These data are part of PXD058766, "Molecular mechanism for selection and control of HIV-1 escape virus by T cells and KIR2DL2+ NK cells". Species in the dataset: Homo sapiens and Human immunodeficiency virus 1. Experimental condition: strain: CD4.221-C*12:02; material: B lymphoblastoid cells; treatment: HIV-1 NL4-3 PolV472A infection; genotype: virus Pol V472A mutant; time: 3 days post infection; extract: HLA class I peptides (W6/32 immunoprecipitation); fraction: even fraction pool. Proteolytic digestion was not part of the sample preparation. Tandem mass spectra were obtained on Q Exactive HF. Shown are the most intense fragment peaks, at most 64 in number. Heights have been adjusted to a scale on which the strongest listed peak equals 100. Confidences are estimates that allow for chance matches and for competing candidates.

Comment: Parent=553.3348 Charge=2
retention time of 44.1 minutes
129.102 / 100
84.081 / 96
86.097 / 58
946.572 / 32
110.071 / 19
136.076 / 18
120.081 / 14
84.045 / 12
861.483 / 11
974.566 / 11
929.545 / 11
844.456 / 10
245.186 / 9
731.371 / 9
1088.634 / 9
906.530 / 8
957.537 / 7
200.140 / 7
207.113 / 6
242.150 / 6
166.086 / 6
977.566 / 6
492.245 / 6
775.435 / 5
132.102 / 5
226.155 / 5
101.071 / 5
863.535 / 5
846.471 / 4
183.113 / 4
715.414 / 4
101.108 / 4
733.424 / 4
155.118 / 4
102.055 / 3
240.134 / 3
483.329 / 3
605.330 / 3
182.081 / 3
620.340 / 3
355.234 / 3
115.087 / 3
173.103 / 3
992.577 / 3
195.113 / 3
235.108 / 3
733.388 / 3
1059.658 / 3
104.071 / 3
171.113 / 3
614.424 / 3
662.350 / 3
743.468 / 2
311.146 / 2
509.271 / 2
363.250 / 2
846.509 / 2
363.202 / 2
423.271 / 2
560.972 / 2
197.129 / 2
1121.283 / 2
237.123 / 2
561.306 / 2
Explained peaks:
132.102 y1 +L
245.186 y2 +I
614.424 y5 +KLQ
743.468 y6 +E
906.530 y7 +Y
977.566 y8 +A
200.140 b2 +KA
363.202 b3 +Y
492.245 b4 +E
620.340 b5 +K
733.424 b6 +L
861.483 b7 +Q
974.566 b8 +I
355.234 y3-H2O
183.113 b2-NH3
715.414 b6-H2O
844.456 b7-NH3
957.537 b8-NH3
101.108 a1
946.572 a8
483.329 internal-KLQI
84.045 E-H2O immonium
84.081 K-NH3 immonium
86.097 L/I immonium
101.071 Q immonium
102.055 E immonium
136.076 Y immonium
What it could be:
- KAYEKLQIL, 99%
Elemental formula: C52H88N12O14 | Calculated mass: 1104.6543 Da | Intensity explained: 56% | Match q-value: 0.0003 | Protein's organism: Homo sapiens | Observed mass: 1104.655 Da | Stretches of unproven order: none